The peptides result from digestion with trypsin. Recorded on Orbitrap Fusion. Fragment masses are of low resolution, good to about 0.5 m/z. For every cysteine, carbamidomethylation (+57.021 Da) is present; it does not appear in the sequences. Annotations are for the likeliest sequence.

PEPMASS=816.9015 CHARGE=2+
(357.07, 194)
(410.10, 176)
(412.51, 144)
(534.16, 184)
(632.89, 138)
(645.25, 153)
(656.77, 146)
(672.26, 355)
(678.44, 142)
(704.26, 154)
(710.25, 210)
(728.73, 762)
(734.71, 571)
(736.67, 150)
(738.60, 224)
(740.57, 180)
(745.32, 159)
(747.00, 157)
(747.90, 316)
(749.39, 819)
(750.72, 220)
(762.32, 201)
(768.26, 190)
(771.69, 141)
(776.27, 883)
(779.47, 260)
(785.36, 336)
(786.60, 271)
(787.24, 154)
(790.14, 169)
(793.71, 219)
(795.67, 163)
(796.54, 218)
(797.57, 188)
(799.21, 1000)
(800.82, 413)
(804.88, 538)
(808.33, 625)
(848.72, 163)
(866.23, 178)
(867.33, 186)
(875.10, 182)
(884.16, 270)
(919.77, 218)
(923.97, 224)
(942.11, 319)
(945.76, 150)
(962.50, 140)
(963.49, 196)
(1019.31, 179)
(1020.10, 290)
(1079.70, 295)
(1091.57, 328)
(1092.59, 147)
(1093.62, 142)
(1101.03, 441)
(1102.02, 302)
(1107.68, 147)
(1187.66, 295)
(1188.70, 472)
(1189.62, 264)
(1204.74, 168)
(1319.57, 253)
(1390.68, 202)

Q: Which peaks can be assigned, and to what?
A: y7 (749.39), y9 +NV (962.50), y10 +E (1091.57), y11 +L (1204.74), y12 +D (1319.57), y13 +A (1390.68), b7 (785.36), y6-17 (645.25), y11-17 (1187.66), b7-17 (768.26), b8-17 (867.33), p-18(2+) (808.33), y10 isotope (1092.59)

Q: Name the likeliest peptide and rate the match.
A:
1) ELADLENVSEASIDK [confident]

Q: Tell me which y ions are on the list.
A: y7, y9, y10, y11, y12 and y13.

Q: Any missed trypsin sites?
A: It has none.

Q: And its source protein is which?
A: (+)-neomenthol dehydrogenase (KP509_24G009700, A0A8T2RV42), residues 190 to 204.